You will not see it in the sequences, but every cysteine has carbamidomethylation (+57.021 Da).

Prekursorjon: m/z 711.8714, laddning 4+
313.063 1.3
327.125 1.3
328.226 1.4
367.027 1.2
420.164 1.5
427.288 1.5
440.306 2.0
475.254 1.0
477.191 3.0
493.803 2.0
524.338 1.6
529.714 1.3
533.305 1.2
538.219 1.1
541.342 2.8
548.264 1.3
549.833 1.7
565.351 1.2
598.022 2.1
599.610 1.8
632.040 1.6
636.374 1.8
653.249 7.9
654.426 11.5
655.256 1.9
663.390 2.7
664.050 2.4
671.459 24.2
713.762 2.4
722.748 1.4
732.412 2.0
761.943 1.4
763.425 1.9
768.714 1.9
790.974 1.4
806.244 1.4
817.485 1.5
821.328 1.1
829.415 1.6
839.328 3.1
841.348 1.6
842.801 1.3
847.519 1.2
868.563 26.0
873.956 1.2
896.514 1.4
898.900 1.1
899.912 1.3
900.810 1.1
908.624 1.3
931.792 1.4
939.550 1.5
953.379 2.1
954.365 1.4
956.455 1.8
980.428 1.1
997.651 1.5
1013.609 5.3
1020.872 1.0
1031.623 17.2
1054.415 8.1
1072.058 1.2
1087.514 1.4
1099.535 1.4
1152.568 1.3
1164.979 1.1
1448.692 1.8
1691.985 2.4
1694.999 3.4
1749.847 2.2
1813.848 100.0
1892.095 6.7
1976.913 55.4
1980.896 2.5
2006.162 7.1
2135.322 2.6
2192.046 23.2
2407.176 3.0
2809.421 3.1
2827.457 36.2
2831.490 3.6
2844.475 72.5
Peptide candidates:
#1 RGILTLK(hib)YPIEHGIITNWDDM(ox)EK	40%
Neutral mass: 2843.456 Da
Peak assignments: [(327.125, "y(5)++"), (328.226, "internal LK(hib)"), (420.164, "y(6)++"), (440.306, "b(4)"), (475.254, "internal K(hib)YP"), (477.191, "y(7)++"), (538.219, "y(4)"), (541.342, "b(5)"), (653.249, "y(5)"), (654.426, "b(6)"), (768.714, "y(18)+++"), (821.328, "y(6)-H2O"), (839.328, "y(6)"), (868.563, "b(7)"), (898.900, "y(15)-NH3++"), (953.379, "y(7)"), (980.428, "y(16)-NH3++"), (1013.609, "b(8)-H2O"), (1031.623, "b(8)"), (1054.415, "y(8)"), (1087.514, "y(17)-NH3++"), (1152.568, "y(18)++"), (1749.847, "y(15)-CH4SO"), (1813.848, "y(15)"), (1892.095, "b(16)"), (1976.913, "y(16)"), (2006.162, "b(17)"), (2844.475, "precursor")]

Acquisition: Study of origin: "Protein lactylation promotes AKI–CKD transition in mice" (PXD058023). The biological material was derived from Mus musculus. The sample: material: kidney. Digestion enzyme: trypsin. Measured on timsTOF Pro. Processing: isotope clusters collapsed and converted to charge 1; other peaks left as measured.